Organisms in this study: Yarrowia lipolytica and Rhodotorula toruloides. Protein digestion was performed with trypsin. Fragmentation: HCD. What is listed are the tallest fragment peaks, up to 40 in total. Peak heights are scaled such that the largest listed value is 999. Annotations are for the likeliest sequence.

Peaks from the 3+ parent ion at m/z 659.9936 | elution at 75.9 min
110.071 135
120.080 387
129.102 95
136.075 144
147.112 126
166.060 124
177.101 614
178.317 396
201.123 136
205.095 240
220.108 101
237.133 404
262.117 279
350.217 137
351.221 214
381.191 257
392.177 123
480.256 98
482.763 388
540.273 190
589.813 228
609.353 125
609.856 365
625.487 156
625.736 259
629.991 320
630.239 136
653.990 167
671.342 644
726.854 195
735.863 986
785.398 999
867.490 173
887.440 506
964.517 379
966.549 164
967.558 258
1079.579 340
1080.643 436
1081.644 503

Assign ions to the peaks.
147.112: y1 +K | 964.517: y10 | 482.763: y10(2+) | 540.273: y11(2+) +D | 589.813: y12(2+) +V | 671.342: y13(2+) +Y | 735.863: y14(2+) +E | 785.398: y15(2+) +V | 887.440: y17(2+) +GF | 205.095: b2 +GF | 262.117: b3 +G | 129.102: y1-H2O | 201.123: y2-NH3 | 726.854: y14-H2O(2+) | 177.101: a2 | 653.990: precursor-H2O(3+) | 392.177: internal VEY | 110.071: imm. H | 120.080: imm. F | 136.075: imm. Y

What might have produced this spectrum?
{"GFGFVEYVDPAHAAEAVAK": 0.99}